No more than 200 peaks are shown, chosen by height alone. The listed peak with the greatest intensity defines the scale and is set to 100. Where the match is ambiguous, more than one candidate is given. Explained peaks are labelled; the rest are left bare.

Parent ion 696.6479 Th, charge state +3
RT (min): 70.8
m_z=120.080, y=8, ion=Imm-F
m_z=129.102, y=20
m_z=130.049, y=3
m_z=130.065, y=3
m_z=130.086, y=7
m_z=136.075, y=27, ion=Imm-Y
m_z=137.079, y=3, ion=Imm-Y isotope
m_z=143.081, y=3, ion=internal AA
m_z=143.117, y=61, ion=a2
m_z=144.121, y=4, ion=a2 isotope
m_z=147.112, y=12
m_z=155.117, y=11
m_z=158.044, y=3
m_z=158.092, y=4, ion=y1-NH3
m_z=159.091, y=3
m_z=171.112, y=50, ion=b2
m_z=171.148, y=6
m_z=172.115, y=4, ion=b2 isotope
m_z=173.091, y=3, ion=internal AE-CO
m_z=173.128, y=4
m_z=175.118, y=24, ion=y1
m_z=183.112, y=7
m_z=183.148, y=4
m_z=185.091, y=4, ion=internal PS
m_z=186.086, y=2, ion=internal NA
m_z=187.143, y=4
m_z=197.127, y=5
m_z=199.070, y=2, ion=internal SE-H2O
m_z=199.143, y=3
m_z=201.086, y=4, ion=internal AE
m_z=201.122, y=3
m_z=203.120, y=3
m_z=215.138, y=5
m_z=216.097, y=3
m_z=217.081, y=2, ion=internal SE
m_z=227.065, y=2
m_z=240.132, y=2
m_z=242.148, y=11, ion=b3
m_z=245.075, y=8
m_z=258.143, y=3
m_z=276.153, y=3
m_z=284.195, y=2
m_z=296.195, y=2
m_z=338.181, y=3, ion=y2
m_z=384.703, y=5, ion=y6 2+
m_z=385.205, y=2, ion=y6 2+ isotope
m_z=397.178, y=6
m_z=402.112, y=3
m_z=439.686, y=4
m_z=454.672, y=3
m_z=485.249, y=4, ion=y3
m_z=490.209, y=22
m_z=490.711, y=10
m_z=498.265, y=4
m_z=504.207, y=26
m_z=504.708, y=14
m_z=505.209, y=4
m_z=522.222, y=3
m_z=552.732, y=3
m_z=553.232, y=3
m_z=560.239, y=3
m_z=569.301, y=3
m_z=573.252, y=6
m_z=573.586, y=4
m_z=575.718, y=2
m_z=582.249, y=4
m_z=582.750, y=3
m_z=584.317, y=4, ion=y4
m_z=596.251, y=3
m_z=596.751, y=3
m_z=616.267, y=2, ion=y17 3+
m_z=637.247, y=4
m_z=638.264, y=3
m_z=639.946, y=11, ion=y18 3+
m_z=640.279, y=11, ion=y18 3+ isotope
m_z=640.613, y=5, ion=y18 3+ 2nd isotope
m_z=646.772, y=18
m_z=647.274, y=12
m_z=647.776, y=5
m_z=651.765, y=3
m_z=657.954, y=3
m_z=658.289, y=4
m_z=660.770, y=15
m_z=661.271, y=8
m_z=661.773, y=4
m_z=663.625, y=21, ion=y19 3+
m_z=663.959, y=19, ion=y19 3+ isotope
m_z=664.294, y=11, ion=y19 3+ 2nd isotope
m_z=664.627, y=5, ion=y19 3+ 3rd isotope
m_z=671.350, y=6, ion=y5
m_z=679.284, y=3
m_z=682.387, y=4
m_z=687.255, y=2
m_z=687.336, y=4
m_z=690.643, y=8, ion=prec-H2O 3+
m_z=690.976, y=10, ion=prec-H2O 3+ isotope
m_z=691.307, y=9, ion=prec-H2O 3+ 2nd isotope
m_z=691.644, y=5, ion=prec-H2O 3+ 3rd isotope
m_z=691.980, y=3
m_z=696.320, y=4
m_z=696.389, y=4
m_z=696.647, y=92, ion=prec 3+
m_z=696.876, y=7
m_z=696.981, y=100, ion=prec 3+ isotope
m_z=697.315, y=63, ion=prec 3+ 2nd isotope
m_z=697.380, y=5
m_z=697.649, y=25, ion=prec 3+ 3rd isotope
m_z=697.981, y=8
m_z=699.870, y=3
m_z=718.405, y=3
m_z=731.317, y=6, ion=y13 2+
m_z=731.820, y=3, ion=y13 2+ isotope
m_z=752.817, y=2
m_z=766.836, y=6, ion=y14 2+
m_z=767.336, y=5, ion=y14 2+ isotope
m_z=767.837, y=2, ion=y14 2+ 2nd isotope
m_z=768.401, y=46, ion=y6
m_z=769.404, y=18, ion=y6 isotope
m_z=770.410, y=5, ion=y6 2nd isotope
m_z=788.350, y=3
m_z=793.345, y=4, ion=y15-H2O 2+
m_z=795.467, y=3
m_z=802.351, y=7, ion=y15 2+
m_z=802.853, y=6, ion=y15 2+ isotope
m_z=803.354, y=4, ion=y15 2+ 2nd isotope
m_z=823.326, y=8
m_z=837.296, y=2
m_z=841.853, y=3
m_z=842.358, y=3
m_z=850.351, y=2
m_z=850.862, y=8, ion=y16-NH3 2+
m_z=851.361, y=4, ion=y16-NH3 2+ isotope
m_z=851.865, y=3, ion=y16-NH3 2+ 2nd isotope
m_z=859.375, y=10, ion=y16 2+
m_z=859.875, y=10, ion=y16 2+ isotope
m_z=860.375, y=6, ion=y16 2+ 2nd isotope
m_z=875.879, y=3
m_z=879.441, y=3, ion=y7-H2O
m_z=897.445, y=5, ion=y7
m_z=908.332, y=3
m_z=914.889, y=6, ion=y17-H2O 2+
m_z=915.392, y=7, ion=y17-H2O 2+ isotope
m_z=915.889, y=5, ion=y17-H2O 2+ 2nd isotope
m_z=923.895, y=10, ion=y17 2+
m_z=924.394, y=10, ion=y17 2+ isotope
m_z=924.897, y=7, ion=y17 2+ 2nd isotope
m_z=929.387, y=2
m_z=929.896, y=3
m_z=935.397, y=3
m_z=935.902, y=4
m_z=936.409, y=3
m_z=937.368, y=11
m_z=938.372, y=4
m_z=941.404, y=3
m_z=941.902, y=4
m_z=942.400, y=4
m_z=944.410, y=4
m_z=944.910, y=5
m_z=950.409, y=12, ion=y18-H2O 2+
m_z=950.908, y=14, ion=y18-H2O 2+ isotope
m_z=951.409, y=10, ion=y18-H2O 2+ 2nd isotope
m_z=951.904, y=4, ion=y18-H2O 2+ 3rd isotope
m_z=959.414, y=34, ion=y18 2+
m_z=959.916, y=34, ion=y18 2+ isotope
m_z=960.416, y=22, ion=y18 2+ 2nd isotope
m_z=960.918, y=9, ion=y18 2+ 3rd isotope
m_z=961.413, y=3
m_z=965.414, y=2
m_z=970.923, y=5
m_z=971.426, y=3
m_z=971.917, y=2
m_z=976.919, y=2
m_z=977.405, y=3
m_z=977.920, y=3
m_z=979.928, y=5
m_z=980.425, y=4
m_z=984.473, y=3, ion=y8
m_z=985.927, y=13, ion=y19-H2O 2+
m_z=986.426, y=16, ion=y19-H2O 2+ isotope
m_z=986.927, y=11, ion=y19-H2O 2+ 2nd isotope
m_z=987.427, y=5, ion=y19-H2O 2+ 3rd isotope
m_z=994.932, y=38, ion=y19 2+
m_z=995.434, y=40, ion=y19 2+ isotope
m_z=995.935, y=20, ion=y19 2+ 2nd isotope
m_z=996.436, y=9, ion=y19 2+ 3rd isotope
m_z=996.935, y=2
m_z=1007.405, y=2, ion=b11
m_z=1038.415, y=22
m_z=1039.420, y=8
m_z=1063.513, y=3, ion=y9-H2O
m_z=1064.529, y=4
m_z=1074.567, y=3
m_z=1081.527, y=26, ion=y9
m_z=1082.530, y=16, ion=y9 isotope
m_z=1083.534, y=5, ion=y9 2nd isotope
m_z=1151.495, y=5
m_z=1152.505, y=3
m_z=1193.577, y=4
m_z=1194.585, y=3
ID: VAAENAAGVGEPSEPSVFYR + a calcium ion in place of two protons (+37.947 Da) (site open) [90%]
Protein match: Titin (Ttn, A2ASS6); Position in protein: 26765-26784; Protein's organism: Mus musculus; Precursor neutral mass: 2086.922 Da

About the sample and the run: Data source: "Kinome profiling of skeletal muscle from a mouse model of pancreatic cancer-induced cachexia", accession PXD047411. The sample material stems from Mus musculus. The sample: strain: C57BL/6J; material: quadriceps muscle; extract: multiplexed kinase inhibitor bead enrichment. Digestion was done with trypsin. MS/MS on Q Exactive HF, fragmentation by HCD.